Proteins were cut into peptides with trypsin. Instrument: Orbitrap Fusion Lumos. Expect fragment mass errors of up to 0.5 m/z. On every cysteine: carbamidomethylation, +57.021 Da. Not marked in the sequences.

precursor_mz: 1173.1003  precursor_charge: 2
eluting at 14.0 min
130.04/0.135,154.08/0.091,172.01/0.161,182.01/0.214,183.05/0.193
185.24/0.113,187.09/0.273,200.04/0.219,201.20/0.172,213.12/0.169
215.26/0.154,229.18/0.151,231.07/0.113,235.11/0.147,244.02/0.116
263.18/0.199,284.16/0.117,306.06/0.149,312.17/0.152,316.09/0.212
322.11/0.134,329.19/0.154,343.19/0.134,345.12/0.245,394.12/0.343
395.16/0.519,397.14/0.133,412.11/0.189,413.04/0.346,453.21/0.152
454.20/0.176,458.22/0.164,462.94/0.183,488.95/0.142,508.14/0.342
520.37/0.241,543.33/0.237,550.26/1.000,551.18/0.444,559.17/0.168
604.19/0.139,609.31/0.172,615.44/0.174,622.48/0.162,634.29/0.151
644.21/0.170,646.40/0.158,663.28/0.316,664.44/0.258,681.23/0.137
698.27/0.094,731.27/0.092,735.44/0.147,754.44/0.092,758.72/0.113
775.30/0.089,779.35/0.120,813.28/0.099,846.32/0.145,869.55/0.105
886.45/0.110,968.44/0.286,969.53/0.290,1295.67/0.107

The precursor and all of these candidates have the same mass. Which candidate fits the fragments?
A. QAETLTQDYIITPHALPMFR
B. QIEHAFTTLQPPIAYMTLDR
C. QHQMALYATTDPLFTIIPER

A, peptide QAETLTQDYIITPHALPMFR.

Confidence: 0.99
Interpreted peaks: y_2 (322.11) | y_3 (453.21) | y_4 (550.26) | y_5 (663.28) | y_8 (968.44) | y_11 (1295.67) | b_2 (200.04) | b_3 (329.19) | b_5 (543.33) | b_6 (644.21) | b_2-H2O (182.01) | b_4-H2O (412.11) | b_4-NH3 (413.04) | a_2 (172.01) | y_4 isotope (551.18)